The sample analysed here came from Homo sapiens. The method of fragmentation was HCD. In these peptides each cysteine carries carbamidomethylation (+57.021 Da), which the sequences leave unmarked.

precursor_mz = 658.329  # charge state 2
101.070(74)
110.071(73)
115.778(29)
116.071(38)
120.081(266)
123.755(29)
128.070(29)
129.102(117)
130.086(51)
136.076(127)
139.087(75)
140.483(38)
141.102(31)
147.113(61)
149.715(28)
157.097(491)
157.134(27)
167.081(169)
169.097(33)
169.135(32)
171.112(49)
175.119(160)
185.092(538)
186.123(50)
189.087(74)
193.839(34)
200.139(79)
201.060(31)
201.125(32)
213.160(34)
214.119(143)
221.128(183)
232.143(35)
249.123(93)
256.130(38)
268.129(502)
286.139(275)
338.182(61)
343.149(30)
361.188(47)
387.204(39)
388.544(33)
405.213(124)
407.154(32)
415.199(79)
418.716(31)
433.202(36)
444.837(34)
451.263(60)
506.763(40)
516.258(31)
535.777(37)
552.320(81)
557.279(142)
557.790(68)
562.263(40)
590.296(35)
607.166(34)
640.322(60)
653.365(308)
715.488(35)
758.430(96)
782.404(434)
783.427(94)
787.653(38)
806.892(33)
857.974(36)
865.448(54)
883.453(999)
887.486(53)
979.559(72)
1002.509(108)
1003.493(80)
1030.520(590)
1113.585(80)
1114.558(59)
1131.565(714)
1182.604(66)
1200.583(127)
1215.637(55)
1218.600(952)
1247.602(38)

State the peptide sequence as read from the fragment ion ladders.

For the precursor at m/z 658.329 in charge state 2+, the neutral mass is 1314.643 Da.

From the C-terminus, the y series, with water plus one proton (19.018) as its origin:
y1 175.119: +156.101 = R
y2 338.182: +163.063 = Y
y3 451.263: +113.081 = L/I
y5 653.365: +202.102 = perhaps T + T
y6 782.404: +129.039 = E
y7 883.453: +101.049 = T
y8 1030.520: +147.067 = F
y9 1131.565: +101.045 = T
y10 1218.600: +87.035 = S
Taking the last y ion from MH+ leaves 97.05 = P

Start at 1.007 (a proton) and follow the b series from the N-terminus:
b2 185.092: +184.085 = possibly P + S (order not shown)
b3 286.139: +101.047 = T

Sequence with mass gaps: PSTFTE[202.102]LYR. L is written for L/I.

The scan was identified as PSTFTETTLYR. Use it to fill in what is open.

202.102 = TT (calculated 202.095)
Calculated mass 1314.646 Da; observed 1314.643 Da.

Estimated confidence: 99%
Annotated peaks:
F immonium: 120.081
Y immonium: 136.076
a2: 157.097
b2-H2O: 167.081
y1: 175.119
b2: 185.092
internal-ST: 189.087
internal-TF-CO: 221.128
internal-TF: 249.123
b3-H2O: 268.129
b3: 286.139
y2: 338.182
b4-H2O: 415.199
y3: 451.263
y8-H2O²⁺: 506.763
y9-H2O²⁺: 557.279
y5: 653.365
y6: 782.404
y7-H2O: 865.448
y7: 883.453
y8: 1030.520
y9: 1131.565
y10-H2O: 1200.583
y10: 1218.600